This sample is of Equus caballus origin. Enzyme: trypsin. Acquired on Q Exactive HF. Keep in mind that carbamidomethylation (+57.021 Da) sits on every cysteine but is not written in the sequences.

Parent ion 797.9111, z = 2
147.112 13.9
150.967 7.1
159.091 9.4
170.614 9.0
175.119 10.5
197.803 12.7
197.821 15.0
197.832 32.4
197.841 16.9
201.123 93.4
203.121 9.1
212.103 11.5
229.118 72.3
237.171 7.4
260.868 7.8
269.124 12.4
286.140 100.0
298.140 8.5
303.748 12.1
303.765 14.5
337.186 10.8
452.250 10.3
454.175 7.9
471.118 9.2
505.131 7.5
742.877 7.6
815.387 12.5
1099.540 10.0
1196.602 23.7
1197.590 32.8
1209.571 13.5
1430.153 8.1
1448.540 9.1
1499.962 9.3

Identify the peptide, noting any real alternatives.
DIGLPNGLTFDAFSK - 99%

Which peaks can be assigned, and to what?
286.140 = b3; 201.123 = a2; 229.118 = b2; 1196.602 = y11; 147.112 = y1; 815.387 = y7; 269.124 = internal PNG; 212.103 = internal PN; 452.250 = y4; 1099.540 = y10

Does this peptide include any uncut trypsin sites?
No, none.

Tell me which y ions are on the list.
y1, y4, y7, y10 and y11.

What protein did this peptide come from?
Nidogen 2 (NID2, F6VYL1), residues 1285 to 1299.

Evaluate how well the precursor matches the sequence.
The deviation from the calculated m/z of 797.9092 is +2.4 ppm.